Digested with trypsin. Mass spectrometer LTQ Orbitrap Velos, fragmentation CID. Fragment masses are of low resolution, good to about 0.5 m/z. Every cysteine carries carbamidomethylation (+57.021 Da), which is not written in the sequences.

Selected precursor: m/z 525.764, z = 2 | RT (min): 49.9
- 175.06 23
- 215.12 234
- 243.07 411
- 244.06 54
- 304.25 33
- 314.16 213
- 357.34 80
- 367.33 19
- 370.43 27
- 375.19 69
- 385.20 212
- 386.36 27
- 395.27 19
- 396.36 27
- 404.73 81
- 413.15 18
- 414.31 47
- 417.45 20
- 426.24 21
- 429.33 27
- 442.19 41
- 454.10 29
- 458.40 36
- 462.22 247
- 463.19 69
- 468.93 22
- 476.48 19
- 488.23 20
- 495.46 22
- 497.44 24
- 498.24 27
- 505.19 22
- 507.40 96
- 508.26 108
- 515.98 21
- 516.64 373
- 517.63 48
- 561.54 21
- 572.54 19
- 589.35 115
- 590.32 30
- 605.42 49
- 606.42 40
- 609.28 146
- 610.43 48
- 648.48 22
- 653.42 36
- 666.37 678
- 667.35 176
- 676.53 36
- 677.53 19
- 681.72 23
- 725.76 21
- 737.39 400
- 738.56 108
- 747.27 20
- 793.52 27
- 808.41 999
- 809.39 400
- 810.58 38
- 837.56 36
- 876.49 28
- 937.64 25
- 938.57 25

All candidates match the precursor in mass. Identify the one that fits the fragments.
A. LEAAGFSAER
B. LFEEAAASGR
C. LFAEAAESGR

A. Count the b and y ions that match: 19 for A, 6 for B and 6 for C.

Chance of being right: 99%
Assigned peaks: y8 = 808.41, y6 = 666.37, b2 = 243.07, y8 M+1 = 809.39, y7 = 737.39, precursor-H2O++ = 516.64, y4 = 462.22, a2 = 215.12, b3 = 314.16, b4 = 385.20, y6 M+1 = 667.35, y5 = 609.28, b6 = 589.35, y7 M+1 = 738.56, y8++ = 404.73, y3 = 375.19, y4 M+1 = 463.19, y5 M+1 = 610.43, b5 = 442.19, y2 = 304.25, b6 M+1 = 590.32, b9 = 876.49, b4 M+1 = 386.36, y1 = 175.06, b8 = 747.27